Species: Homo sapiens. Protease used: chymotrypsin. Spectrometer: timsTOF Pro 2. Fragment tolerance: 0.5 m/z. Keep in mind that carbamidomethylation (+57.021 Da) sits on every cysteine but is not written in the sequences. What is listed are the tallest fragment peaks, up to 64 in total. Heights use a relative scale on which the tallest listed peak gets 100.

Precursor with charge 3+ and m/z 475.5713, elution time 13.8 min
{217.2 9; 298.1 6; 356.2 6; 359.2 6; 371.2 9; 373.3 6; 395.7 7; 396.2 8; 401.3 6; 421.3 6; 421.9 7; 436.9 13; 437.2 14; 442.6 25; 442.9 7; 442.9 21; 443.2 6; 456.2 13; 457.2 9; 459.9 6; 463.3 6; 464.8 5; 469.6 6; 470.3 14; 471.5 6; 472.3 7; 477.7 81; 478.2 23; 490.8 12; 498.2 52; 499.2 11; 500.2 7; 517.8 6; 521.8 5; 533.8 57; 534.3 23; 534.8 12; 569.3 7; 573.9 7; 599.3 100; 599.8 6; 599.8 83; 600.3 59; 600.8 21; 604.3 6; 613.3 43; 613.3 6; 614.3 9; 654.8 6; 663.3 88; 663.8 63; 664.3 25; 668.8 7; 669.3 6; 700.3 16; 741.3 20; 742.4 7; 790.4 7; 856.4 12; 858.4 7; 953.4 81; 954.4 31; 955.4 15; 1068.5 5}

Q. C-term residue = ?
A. It is tyrosine (Y).

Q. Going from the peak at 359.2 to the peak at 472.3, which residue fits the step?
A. gap=113.1; residue=leucine or isoleucine (L/I); residue mass=113.1

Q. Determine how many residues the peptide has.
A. The peptide is 11 residues long.

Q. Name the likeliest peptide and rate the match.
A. VKMLPDKDCRY
Probability: 99%

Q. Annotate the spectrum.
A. 359.2: b3; 371.2: y5++; 442.6: y10+++; 472.3: b4; 498.2: y3; 499.2: y3 isotope; 533.8: y8++; 569.3: b5; 599.3: y9++; 613.3: y4; 663.3: y10++; 741.3: y5; 742.4: y5 isotope; 856.4: y6; 953.4: y7; 954.4: y7 isotope

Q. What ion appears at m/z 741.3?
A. That's y5 at m/z 741.3, in other words the last 5 residues (KDCRY), charge 1+.

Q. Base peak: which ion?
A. At m/z 599.3 the ion is y9++, which denotes the last 9 residues (MLPDKDCRY), charge 2+.